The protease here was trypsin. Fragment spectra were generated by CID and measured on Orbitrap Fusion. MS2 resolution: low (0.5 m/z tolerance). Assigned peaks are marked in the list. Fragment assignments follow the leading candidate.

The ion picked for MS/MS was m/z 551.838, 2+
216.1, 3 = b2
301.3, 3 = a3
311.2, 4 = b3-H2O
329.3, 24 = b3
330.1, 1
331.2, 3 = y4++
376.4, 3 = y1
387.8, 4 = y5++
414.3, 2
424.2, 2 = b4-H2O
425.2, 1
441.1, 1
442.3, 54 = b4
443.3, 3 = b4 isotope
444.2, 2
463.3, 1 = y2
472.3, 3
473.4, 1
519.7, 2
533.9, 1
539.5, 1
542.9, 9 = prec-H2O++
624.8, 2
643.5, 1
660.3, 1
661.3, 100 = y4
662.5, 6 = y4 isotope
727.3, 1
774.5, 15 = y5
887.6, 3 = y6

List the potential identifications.
NTIIPTSK[+229.1629]
P(correct): 0.99

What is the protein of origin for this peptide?
Trafficking protein particle complex subunit 8 (PAPYR_5739, A0ABQ8UJE2), residues 306 to 313.